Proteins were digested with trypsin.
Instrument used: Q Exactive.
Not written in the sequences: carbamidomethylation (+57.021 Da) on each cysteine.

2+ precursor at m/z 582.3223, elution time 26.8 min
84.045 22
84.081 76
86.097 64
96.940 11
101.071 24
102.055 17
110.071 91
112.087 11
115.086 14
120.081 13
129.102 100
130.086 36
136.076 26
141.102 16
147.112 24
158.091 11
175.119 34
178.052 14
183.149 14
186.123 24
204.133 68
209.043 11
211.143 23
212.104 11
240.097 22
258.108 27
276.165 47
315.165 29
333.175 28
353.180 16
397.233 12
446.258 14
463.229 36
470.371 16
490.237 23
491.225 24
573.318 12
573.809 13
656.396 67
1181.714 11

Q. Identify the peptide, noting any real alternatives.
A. QELHPLLEGK (0.99)

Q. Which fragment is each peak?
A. 147.112 -> y1 +K, 204.133 -> y2 +G, 333.175 -> y3 +E, 446.258 -> y4 +L, 656.396 -> y6 +PL, 397.233 -> y7(2+) +H, 258.108 -> b2 +QE, 129.102 -> y1-18, 130.086 -> y1-17, 186.123 -> y2-18, 315.165 -> y3-18, 240.097 -> b2-18, 353.180 -> b3-18, 490.237 -> b4-18, 491.225 -> b4-17, 101.071 -> a1, 573.318 -> p-18(2+), 573.809 -> p-17(2+), 183.149 -> PL-28 internal, 211.143 -> PL internal, 84.045 -> immonium E-18, 84.081 -> immonium K-17, 86.097 -> immonium L/I, 102.055 -> immonium E, 110.071 -> immonium H